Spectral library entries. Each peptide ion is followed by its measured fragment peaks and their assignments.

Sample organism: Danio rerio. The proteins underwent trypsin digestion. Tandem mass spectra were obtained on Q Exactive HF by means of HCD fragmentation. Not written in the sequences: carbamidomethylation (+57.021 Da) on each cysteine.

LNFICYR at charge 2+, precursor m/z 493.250
- 110.071/2%
- 120.081/13% [Imm-F]
- 131.118/2%
- 133.043/2% [Imm-C(cam)]
- 141.102/3%
- 158.093/2% [y1-NH3]
- 169.097/2%
- 175.119/13% [y1]
- 183.113/23%
- 194.082/3%
- 200.140/10% [a2]
- 211.108/20% [b2-NH3]
- 228.135/49% [b2]
- 233.165/9% [internal-FI-CO]
- 234.124/7% [internal-NF-CO]
- 261.160/2% [internal-FI]
- 262.120/4% [internal-NF]
- 267.134/2%
- 274.121/2% [internal-IC]
- 296.106/4% [internal-CY-CO]
- 321.156/3% [y2-NH3]
- 324.102/3% [internal-CY]
- 330.182/15%
- 338.183/9% [y2]
- 358.176/3% [b3-NH3]
- 375.203/10% [b3]
- 421.190/3% [internal-FIC]
- 425.255/2%
- 443.266/14%
- 481.187/10% [y3-NH3]
- 498.214/75% [y3]
- 594.271/2% [y4-NH3]
- 611.298/55% [y4]
- 667.361/2%
- 741.343/2% [y5-NH3]
- 758.367/100% [y5]
- 768.352/4%
- 855.384/14% [y6-NH3]
- 872.410/47% [y6]
- 883.380/3%
Estimated confidence: 99%

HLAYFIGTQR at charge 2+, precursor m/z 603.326
- 110.072/56% [Imm-H]
- 120.081/11% [Imm-F]
- 129.103/15%
- 130.087/5%
- 136.076/9% [Imm-Y]
- 138.067/6%
- 147.113/9%
- 173.129/5%
- 175.120/27% [y1]
- 181.098/8%
- 201.123/5%
- 213.753/10%
- 213.779/17%
- 223.156/59% [a2]
- 229.155/18%
- 251.151/66% [b2]
- 274.189/9%
- 304.177/14% [b3-H2O]
- 317.109/9%
- 322.190/8% [b3]
- 345.104/9%
- 404.190/9%
- 439.129/20%
- 457.145/5%
- 461.248/8% [y4]
- 517.278/7%
- 563.068/4%
- 574.339/8% [y5]
- 595.277/68%
- 630.359/8%
- 700.357/5%
- 717.389/9%
- 721.405/11% [y6]
- 738.381/5%
- 739.394/6%
- 845.450/28%
- 884.470/24% [y7]
- 955.502/100% [y8]
- 1005.526/4%
- 1068.584/32% [y9]
Estimated confidence: 99%

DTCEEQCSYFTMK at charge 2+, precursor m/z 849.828
- 110.072/28%
- 114.346/25%
- 116.572/20%
- 127.855/19%
- 129.102/100% [y1-H2O]
- 130.087/26% [y1-NH3]
- 133.043/79% [Imm-C(cam)]
- 136.077/19% [Imm-Y]
- 147.113/57% [y1]
- 175.119/30%
- 189.087/28% [a2]
- 275.173/25%
- 278.153/23% [y2]
- 290.081/29% [internal-CE]
- 301.426/28%
- 313.151/42%
- 359.101/29% [b3-H2O]
- 377.118/29% [b3]
- 379.203/46% [y3]
- 419.123/31% [internal-CEE]
- 459.256/41%
- 460.259/54%
- 526.269/25% [y4]
- 598.877/32%
- 599.383/35%
- 689.342/38% [y5]
- 755.498/32%
- 776.353/37% [y6]
- 805.406/76%
- 821.537/31%
- 841.402/32%
- 936.399/72% [y7]
- 1064.453/57% [y8]
- 1192.579/29%
- 1193.502/69% [y9]
- 1322.533/49% [y10]
Estimated confidence: 99%

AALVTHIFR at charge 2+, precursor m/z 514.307
- 110.072/15% [Imm-H]
- 115.087/16% [a2]
- 120.081/29% [Imm-F]
- 129.103/35%
- 130.087/12%
- 136.076/22%
- 143.082/23% [b2]
- 146.061/12%
- 147.113/19%
- 157.134/19% [internal-AL-CO]
- 158.061/29%
- 169.098/11%
- 175.087/17%
- 175.120/27% [y1]
- 185.129/11% [internal-AL]
- 185.165/32% [internal-LV-CO]
- 199.181/73%
- 201.125/13% [internal-VT]
- 211.144/15%
- 213.161/13% [internal-LV]
- 219.077/10%
- 227.176/28%
- 242.151/11%
- 256.166/40% [b3]
- 286.671/12% [y4^2]
- 301.428/12%
- 322.189/12% [y2]
- 337.192/15% [y5^2]
- 386.728/11% [y6^2]
- 435.273/15% [y3]
- 443.272/13% [y7^2]
- 560.305/16%
- 572.326/25% [y4]
- 673.378/100% [y5]
- 685.369/10%
- 688.371/13%
- 772.444/50% [y6]
- 797.457/17%
- 801.450/54%
- 885.532/23% [y7]
Estimated confidence: 99%

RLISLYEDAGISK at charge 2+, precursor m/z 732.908
- 110.072/23%
- 120.082/46%
- 121.038/12%
- 121.333/12%
- 129.103/81% [y1-H2O]
- 130.065/12%
- 130.087/24% [y1-NH3]
- 132.078/16%
- 133.044/12%
- 136.076/34% [Imm-Y]
- 147.113/53% [y1]
- 159.093/20%
- 175.120/19%
- 178.054/27%
- 216.136/17% [y2-H2O]
- 234.145/100% [y2]
- 243.110/24%
- 301.426/25%
- 313.154/21%
- 344.147/11%
- 347.232/15% [y3]
- 404.253/12% [y4]
- 461.220/13%
- 475.289/57% [y5]
- 495.772/23% [b8^2]
- 524.276/12%
- 660.366/14%
- 723.905/26% [precursor-H2O^2]
- 724.406/34% [precursor-NH3^2]
- 746.460/18% [b6]
- 790.413/13%
- 890.463/17%
- 893.505/13%
- 954.474/15%
- 990.526/85% [b8]
- 1061.535/15%
- 1118.590/76% [b10]
- 1203.681/30% [a11]
- 1231.683/40% [b11]
- 1349.309/16%
Estimated confidence: 99%